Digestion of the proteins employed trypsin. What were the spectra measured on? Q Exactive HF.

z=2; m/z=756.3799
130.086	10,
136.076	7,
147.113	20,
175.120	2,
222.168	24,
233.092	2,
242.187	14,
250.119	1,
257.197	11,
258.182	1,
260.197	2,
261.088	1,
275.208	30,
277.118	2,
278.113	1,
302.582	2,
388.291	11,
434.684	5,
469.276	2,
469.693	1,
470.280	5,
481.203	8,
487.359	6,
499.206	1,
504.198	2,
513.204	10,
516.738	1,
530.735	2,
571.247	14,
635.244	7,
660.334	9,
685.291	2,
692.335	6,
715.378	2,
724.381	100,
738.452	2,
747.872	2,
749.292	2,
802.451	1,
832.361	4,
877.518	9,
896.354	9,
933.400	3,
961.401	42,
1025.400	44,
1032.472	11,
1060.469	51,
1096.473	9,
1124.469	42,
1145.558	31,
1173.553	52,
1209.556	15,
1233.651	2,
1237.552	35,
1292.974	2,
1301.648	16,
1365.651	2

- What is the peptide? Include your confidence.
  SM(+15.99)REDGGFEVIKK (0.99)

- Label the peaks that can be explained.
  y_1-NH3 at 130.086 | y_1 at 147.113 | y_2-H2O at 257.197 | y_2-NH3 at 258.182 | y_2 at 275.208 | y_3 at 388.291 | y_4 at 487.359 | b_9-H2O^2+ at 504.198 | b_9^2+ at 513.204 | b_5-CH4SO at 571.247 | b_5 at 635.244 | b_7-CH4SO at 685.291 | p-CH4SO^2+ at 724.381 | p-NH3^2+ at 747.872 | b_7 at 749.292 | b_8-CH4SO at 832.361 | y_8 at 877.518 | b_8 at 896.354 | b_9-CH4SO at 961.401 | b_9 at 1025.400 | b_10-CH4SO at 1060.469 | a_10 at 1096.473 | b_10 at 1124.469 | b_11-CH4SO at 1173.553 | a_11 at 1209.556 | b_11 at 1237.552 | b_12-CH4SO at 1301.648 | b_12 at 1365.651

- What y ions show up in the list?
  y1, y2, y3, y4 and y8.

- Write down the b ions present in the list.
  b5, b7, b8, b9, b10, b11 and b12.

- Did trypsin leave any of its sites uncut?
  It contains 2, located after R3 and K12.

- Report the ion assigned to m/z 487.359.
  It is y_4 at m/z 487.359: the last 4 residues (VIKK), charge 1+.